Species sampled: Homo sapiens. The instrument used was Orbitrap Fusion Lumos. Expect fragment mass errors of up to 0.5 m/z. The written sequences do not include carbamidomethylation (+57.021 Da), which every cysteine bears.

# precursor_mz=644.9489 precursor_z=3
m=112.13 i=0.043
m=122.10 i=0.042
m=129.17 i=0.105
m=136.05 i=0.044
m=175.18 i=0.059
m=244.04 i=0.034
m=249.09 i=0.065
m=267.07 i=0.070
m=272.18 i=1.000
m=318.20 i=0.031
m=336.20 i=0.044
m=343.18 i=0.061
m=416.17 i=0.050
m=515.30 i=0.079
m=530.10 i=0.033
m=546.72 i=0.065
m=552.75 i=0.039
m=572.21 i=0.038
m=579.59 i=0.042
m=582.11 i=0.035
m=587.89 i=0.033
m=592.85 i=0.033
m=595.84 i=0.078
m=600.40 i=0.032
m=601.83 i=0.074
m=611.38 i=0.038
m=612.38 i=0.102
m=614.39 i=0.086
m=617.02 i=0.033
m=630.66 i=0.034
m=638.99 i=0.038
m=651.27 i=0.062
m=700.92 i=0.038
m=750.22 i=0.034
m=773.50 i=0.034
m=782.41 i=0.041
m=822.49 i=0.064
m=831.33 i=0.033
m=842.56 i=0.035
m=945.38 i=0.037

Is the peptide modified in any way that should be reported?
Yes. Modification list: phosphorylation on S3.

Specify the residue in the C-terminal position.
R = arginine.

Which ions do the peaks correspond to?
y1 = 175.18; y2 = 272.18; y5 = 515.30; y6 = 614.39; y8 = 842.56; b2 = 267.07; b2-18 = 249.09; b3-98 = 336.20; b3-18 = 416.17; b8-18 = 945.38; b11-98^2 = 611.38; b15-98^2 = 782.41; prec-98^3 = 612.38

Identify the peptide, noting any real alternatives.
EHS[+79.9663]PSESEKEVVGADPR
Certainty: 95%

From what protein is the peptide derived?
Transcriptional repressor NF-X1 (NFX1, Q12986), residues 148 to 164.

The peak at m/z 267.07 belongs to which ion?
The peak at m/z 267.07 is the ion b2, which here means the first 2 residues (EH), charge 1+.

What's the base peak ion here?
Peak at m/z 272.18, assigned y2: the last 2 residues (PR), charge 1+.

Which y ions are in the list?
y1, y2, y5, y6 and y8.